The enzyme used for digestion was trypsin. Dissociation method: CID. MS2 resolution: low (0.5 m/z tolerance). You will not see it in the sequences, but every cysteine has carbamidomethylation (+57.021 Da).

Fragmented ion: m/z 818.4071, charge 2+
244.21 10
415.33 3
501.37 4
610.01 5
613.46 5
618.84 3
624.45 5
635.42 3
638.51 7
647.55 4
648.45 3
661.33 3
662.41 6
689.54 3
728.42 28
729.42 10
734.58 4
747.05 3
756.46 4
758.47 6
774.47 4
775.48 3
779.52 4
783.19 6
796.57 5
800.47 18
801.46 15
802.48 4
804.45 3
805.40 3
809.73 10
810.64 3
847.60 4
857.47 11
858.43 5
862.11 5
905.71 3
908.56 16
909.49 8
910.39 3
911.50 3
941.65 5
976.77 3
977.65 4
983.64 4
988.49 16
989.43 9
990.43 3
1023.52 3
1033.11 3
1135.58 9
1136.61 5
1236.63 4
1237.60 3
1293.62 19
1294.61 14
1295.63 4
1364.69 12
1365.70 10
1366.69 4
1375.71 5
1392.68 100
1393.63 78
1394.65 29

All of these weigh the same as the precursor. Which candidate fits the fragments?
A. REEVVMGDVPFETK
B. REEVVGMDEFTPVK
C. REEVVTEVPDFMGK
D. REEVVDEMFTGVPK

Candidate D, REEVVDEMFTGVPK.

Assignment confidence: confident, 99%
Identified fragments: 244.21: y2, 501.37: y5, 648.45: y6, 779.52: y7, 908.56: y8, 1023.52: y9, 415.33: b3, 613.46: b5, 728.42: b6, 857.47: b7, 988.49: b8, 1135.58: b9, 1236.63: b10, 1293.62: b11, 1392.68: b12, 1375.71: b12-NH3, 1364.69: a12, 809.73: precursor-H2O²⁺, 729.42: b6 M+1, 858.43: b7 M+1, 909.49: y8 M+1, 989.43: b8 M+1, 1136.61: b9 M+1, 1237.60: b10 M+1, 1294.61: b11 M+1, 1393.63: b12 M+1